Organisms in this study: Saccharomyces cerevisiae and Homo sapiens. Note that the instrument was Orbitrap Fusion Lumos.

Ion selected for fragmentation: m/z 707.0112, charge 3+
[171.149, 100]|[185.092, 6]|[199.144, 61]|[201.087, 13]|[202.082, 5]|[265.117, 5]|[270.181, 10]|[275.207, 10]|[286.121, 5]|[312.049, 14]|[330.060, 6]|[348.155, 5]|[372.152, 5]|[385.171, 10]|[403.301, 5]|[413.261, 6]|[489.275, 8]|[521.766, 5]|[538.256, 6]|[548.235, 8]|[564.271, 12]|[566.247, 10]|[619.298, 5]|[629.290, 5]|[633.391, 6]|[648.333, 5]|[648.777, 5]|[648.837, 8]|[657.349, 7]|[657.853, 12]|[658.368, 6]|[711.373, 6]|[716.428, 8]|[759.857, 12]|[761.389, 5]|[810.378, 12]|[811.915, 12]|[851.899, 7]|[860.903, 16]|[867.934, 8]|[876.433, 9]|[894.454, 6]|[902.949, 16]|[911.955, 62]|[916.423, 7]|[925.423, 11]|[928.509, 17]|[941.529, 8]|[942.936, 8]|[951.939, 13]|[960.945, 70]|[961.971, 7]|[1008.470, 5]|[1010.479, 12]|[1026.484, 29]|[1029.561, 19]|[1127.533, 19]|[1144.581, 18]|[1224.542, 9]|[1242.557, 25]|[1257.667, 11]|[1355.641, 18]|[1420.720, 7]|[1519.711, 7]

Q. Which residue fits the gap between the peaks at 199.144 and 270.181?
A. For a gap of 71.037, the match is alanine (A), with residue mass 71.037.

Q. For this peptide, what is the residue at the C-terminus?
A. It is lysine (K).

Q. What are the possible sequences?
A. VVAETTYIDTPDT[+79.9663]ETKKK (prob. 85%); else VVAETTYIDTPDTET[+79.9663]KKK (prob. 10%)

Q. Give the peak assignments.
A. [(171.149, "a2"), (199.144, "b2"), (201.087, "internal AE"), (265.117, "internal TY"), (270.181, "b3"), (275.207, "y2"), (403.301, "y3"), (564.271, "y9++"), (633.391, "y5"), (716.428, "y6-H3PO4"), (759.857, "y12++"), (761.389, "y13-H3PO4++"), (810.378, "y13++"), (811.915, "y14-H3PO4++"), (851.899, "y14-H2O++"), (860.903, "y14++"), (876.433, "y15-H3PO4++"), (911.955, "y16-H3PO4++"), (916.423, "y15-H2O++"), (925.423, "y15++"), (928.509, "y8-H3PO4"), (951.939, "y16-H2O++"), (960.945, "y16++"), (1008.470, "y8-H2O"), (1010.479, "y17++"), (1026.484, "y8"), (1029.561, "y9-H3PO4"), (1127.533, "y9"), (1144.581, "y10-H3PO4"), (1224.542, "y10-H2O"), (1242.557, "y10"), (1257.667, "y11-H3PO4"), (1355.641, "y11"), (1420.720, "y12-H3PO4")]